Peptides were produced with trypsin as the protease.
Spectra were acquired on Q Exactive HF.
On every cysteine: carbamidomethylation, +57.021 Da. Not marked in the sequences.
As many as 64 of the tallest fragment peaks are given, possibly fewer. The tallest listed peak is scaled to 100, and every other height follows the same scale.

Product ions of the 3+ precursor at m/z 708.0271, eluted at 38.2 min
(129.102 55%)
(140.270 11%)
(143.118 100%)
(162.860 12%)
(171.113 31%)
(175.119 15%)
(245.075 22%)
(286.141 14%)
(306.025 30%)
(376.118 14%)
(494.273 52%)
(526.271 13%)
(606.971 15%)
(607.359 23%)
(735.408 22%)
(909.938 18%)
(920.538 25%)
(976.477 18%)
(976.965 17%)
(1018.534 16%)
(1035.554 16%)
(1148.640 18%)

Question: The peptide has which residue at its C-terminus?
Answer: It is arginine (R).

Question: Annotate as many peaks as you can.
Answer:
  175.119 y1+
  494.273 y4+
  607.359 y5+
  735.408 y6+
  920.538 y8+
  1035.554 y9+
  1148.640 y10+
  976.477 y17++
  171.113 b2+
  286.141 b3+
  1018.534 y9-NH3+
  143.118 a2+
  245.075 DE internal
  376.118 DEM internal

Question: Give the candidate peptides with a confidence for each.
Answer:
1) AVDEMNGKELN(deam)GKQIYVGR - 98%

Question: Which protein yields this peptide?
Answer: Polyadenylate-binding protein 1 (PABPC1, P11940), residues 247 to 265; number of other genes with the same peptide: 1.

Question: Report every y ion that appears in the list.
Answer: y1, y4, y5, y6, y8, y9, y10 and y17.

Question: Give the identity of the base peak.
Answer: m/z 143.118 represents a2+, namely the first 2 residues (AV), charge 1+, minus CO.